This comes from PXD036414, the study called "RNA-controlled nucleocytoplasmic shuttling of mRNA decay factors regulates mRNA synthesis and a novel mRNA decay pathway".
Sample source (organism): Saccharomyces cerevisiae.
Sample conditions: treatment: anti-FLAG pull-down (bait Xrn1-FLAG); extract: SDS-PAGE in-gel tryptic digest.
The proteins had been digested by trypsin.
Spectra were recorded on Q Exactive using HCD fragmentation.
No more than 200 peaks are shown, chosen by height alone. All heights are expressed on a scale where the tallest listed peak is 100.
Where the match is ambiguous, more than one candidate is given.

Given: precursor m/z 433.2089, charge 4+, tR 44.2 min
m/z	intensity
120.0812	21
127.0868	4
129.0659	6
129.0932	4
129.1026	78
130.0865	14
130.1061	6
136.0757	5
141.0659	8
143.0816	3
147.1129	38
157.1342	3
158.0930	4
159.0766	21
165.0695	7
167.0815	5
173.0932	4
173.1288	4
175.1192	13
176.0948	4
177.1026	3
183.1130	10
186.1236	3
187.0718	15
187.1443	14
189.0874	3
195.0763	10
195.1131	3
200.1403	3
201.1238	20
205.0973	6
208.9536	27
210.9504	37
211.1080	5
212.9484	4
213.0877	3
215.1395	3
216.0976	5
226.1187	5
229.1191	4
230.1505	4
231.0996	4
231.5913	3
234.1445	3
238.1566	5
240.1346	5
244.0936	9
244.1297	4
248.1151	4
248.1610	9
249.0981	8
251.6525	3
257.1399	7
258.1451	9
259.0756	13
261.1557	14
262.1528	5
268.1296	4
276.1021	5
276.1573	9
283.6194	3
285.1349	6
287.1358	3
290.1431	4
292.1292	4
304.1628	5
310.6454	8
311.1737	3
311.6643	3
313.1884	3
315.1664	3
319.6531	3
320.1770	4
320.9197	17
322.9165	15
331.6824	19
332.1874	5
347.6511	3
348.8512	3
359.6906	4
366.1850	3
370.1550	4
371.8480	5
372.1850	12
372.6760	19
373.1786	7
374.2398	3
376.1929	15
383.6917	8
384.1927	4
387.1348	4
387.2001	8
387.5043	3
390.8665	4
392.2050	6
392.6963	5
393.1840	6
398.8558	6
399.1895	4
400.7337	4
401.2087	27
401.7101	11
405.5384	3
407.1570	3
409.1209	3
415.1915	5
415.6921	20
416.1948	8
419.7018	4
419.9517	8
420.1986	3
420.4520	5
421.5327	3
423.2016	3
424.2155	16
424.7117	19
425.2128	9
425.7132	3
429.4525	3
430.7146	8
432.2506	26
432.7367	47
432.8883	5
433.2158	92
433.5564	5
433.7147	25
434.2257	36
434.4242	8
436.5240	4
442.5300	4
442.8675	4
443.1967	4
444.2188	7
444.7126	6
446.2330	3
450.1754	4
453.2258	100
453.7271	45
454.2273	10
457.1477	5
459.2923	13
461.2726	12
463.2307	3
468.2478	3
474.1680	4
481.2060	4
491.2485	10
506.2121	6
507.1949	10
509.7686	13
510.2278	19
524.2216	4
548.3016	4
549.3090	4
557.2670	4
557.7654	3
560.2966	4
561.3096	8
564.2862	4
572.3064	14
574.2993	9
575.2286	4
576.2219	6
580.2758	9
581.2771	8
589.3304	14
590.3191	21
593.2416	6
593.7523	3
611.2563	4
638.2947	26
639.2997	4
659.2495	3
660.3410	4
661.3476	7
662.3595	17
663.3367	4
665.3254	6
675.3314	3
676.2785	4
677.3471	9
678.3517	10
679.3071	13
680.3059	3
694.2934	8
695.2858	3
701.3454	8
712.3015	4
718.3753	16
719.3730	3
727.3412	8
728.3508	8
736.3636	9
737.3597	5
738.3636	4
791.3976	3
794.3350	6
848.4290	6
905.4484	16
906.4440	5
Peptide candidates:
- QHSNGSTIGGETK[Carbamidomethyl]NSR - 90%
Modifications: carbamidomethylation on K13
Chemical formula: C67H112N26O28
Calculated monoisotopic mass: 1728.8139 Da
Mass error: -4.3 ppm
Matched intensity: 22%
Backbone bonds with an ion: 11 of 15
Source protein: 5'-3' exoribonuclease 1 (XRN1, P22147)
Protein positions: 1478-1493
Protein's organism: Saccharomyces cerevisiae
Peak labels:
  453.2258 y8 2+
  453.7271 y8 2+ M+1
  331.6824 y5 2+
  424.7117 y7 2+
  662.3595 y5
  905.4484 y8
  376.1929 y3
  509.7686 y9 2+
  175.1192 y1
  507.1949 b5-NH3
  454.2273 y8 2+ M+2
  244.0936 internal-GGE
  425.2128 y7 2+ M+1
  249.0981 b2-NH3
  561.3096 y4
  387.2001 y6-H2O 2+
  694.2934 b7-H2O
  444.2188 y8-H2O 2+
  506.2121 b5-H2O
  444.7126 y8-NH3 2+
  593.2416 b6-H2O
  848.4290 y7
  262.1528 y2
  332.1874 y5 2+ M+1
  906.4440 y8 M+1
  248.1151 b2-H2O
  450.1754 b4-NH3
  611.2563 b6
  524.2216 b5
  712.3015 b7
  560.2966 y10 2+
  158.0930 y1-NH3
  695.2858 b7-NH3
  425.7132 y7 2+ M+2
  347.6511 b7-H2O 2+
  791.3976 y6